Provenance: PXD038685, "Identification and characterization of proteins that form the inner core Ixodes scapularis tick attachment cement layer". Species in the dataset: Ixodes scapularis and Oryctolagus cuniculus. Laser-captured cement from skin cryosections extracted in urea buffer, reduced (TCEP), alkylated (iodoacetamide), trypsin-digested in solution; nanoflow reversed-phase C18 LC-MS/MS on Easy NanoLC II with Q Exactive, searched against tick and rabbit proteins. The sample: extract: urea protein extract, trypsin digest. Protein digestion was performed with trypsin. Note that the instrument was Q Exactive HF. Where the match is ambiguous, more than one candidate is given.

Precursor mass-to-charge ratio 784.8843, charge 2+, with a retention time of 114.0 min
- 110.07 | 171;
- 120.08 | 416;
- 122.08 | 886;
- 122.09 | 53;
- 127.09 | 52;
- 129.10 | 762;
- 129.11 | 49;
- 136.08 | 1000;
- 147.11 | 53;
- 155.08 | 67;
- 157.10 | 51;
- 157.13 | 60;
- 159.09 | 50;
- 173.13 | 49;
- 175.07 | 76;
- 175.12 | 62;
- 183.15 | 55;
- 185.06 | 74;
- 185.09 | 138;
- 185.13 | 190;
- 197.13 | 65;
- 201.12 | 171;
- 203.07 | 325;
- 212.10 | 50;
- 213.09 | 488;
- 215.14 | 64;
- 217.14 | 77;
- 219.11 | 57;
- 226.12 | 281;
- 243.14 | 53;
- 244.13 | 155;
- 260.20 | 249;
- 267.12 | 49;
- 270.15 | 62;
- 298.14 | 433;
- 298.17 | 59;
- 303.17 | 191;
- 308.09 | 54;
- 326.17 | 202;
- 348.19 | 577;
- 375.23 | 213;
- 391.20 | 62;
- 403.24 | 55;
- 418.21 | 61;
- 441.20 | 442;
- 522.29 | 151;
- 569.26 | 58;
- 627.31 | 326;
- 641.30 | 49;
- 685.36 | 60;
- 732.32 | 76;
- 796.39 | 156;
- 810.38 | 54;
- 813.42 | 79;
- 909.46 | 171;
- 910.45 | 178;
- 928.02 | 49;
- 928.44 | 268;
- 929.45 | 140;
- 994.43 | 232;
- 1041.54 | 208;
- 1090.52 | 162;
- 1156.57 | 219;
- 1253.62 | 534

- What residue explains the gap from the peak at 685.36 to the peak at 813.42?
  A gap of 128.06 fits glutamine (Q), residue mass 128.06.

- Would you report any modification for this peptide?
  Modifications to report: none.

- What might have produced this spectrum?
  DSLPDLDQYFDKL
Estimated probability: 99%

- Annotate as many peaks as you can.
  136.08 -> Y immonium | 1253.62 -> y10 | 213.09 -> internal PD | 441.20 -> internal PDLD | 298.14 -> b3-H2O | 120.08 -> F immonium | 627.31 -> y10(2+) | 203.07 -> b2 | 928.44 -> y7 | 260.20 -> y2 | 1156.57 -> y9 | 375.23 -> y3 | 1041.54 -> y8 | 326.17 -> internal LPD | 910.45 -> y7-H2O | 201.12 -> internal SL | 796.39 -> y6-NH3 | 244.13 -> internal DK | 522.29 -> y4 | 185.09 -> internal PD-CO | 813.42 -> y6 | 732.32 -> internal PDLDQY | 175.07 -> a2 | 185.06 -> b2-H2O | 391.20 -> internal FDK | 685.36 -> y5 | 569.26 -> internal PDLDQ | 173.13 -> internal SL-CO

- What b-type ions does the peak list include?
  b2.

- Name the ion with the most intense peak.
  m/z: 136.08 | Ion: Y immonium | Description: the immonium ion of tyrosine